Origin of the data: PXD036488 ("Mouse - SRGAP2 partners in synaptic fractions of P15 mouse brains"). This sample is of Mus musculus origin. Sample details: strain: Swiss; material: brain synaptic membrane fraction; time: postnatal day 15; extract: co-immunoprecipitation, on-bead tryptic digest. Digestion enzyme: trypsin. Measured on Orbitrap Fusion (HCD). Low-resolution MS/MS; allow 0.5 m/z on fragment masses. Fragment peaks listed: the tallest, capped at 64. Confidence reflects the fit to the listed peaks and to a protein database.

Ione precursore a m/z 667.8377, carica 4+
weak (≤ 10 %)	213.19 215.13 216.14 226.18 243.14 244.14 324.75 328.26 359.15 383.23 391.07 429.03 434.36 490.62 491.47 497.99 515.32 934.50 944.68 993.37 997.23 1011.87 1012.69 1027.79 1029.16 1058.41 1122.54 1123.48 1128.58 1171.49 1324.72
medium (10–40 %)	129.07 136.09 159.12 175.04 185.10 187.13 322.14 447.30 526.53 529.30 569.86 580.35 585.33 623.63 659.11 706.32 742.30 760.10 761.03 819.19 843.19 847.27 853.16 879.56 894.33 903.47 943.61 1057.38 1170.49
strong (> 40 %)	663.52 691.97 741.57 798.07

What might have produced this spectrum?
QSETSIHQYLVDESAISRPPPSAR
Estimated probability: 0.99
Other possibilities: none found

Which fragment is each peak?
Imm-Y = 136.09, y1 = 175.04, b2 = 216.14, b3-NH3 = 328.26, y7²⁺ = 391.07, b4-NH3 = 429.03, y8²⁺ = 434.36, b5-H2O = 515.32, y10²⁺ or y15-H2O³⁺ = 526.53, y11²⁺ = 569.86, parent-H2O⁴⁺ = 663.52, y13²⁺ = 691.97, y14²⁺ = 741.57, y15²⁺ = 798.07, y16²⁺ = 879.56, b8-NH3 = 894.33, y17-H2O²⁺ = 934.50, y17²⁺ = 943.61, y18²⁺ = 1011.87, b9-NH3 = 1057.38, b9-NH3 isotope = 1058.41, b10-NH3 = 1170.49, b10-NH3 isotope = 1171.49

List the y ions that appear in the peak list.
y1, y7, y8, y11, y13, y14, y15, y16, y17 and y18.

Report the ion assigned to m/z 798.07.
m/z 798.07 is assigned as y15²⁺, that is, the last 15 residues (LVDESAISRPPPSAR), charge 2+.

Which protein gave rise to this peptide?
STE20-related kinase adapter protein beta (Stradb, Q8K4T3), residues 22 to 45.